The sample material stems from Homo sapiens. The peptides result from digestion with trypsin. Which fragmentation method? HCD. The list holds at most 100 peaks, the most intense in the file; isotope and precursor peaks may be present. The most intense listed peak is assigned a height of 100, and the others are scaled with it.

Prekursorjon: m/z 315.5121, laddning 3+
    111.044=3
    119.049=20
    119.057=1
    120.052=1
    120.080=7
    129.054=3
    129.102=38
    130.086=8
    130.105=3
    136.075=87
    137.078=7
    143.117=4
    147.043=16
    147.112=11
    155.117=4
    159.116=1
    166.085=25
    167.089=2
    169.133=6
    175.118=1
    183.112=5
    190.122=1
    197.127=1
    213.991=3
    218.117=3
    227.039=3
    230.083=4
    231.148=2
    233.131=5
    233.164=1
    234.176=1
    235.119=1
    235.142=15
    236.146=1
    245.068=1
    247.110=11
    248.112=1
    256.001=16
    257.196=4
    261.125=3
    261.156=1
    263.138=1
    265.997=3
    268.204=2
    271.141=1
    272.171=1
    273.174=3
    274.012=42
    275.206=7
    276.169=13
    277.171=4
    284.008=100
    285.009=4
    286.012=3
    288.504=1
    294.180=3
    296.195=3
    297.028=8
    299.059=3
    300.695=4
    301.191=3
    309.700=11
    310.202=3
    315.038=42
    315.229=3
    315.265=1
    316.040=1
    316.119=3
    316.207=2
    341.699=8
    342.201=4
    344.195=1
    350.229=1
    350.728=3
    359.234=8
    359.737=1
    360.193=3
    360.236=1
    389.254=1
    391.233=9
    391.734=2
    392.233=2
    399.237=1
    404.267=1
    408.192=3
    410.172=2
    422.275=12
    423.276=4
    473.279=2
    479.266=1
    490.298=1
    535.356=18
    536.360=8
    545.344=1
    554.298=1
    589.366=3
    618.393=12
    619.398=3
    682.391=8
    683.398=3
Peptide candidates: {"YVM(+15.99)IFKK": 0.99}
Calculated mass: 943.5201 Da
Error: -6.0 ppm
Bonds covered: 6 of 6
Source protein: Sperm-associated antigen 7 (SPAG7, O75391)
Species: Homo sapiens
Neutral mass: 943.514 Da
Order not shown by the fragments: none
Annotation:
imm. Y: 136.075
y1-H2O: 129.102
y4: 535.356
a2: 235.142
y5-CH4SO: 618.393
y3: 422.275
y1: 147.112
y5-CH4SO²⁺: 309.700
y6²⁺: 391.233
y1-NH3: 130.086
y5²⁺: 341.699
y4 M+1: 536.360
y6-CH4SO²⁺: 359.234
y5: 682.391
imm. F: 120.080
imm. Y M+1: 137.078
y2: 275.206
y3 M+1: 423.276
y5²⁺ M+1: 342.201
y2-H2O: 257.196
y5 M+1: 683.398
int. VM(+15.99)I: 360.193
y5-CH4SO²⁺ M+1: 310.202
y5-CH4SO M+1: 619.398
precursor-CH4SO³⁺: 294.180
int. M(+15.99)IF: 408.192
y1-H2O M+1: 130.105
b3: 410.172
y6²⁺ M+1: 391.734
y6²⁺ M+2: 392.233
y6-CH4SO²⁺ M+1: 359.737
a2 M+1: 236.146
int. IFK: 389.254
b2: 263.138
y6-CH4SO²⁺ M+2: 360.236
y6³⁺: 261.156